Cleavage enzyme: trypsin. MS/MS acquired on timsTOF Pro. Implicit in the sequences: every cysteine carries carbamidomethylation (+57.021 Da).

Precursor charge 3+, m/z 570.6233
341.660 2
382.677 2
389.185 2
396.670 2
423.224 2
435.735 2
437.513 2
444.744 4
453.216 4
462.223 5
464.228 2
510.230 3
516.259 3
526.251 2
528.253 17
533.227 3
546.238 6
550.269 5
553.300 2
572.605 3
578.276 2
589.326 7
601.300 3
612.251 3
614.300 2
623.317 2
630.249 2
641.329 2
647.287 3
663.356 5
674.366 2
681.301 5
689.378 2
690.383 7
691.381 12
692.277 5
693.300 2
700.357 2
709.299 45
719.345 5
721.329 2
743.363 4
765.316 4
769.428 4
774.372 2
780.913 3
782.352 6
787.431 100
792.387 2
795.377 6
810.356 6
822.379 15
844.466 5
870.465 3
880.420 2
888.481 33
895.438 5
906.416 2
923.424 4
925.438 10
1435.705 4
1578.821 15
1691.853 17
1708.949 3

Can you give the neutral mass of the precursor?
1708.848 Da = 3 × (m/z − 1.00728).

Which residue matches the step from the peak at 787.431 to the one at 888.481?
The observed gap, 101.050, agrees with the residue mass of threonine (T), 101.048.

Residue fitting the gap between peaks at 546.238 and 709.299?
Between the peaks lies a gap of 163.061, matching tyrosine (Y), for which the residue mass is 163.063.

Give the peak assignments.
y5 at 589.326, y6 +T at 690.383, y7 +P at 787.431, y8 +T at 888.481, y8 2+ at 444.744, y14 at 1578.821, b5 at 546.238, b6 +Y at 709.299, b7 +I at 822.379, b8 +T at 923.424, b8 2+ at 462.223, y7-H2O at 769.428, y8-H2O at 870.465, y8-H2O 2+ at 435.735, y14-H2O 2+ at 780.913, b6-NH3 at 692.277, b8-NH3 at 906.416, b8-H2O 2+ at 453.216, a6 at 681.301, a8 at 895.438, int. PTNNTI at 641.329

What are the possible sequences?
MGDKNYITPTNNTIK (99%)

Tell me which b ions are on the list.
b5, b6, b7 and b8.

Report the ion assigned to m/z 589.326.
Assignment for m/z 589.326: y5, i.e. the last 5 residues (NNTIK), charge 1+.

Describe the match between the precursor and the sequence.
The error is +1.5 ppm, given a calculated m/z of 570.6224.

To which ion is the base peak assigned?
mz=787.431; ion=y7; description=the last 7 residues (PTNNTIK), charge 1+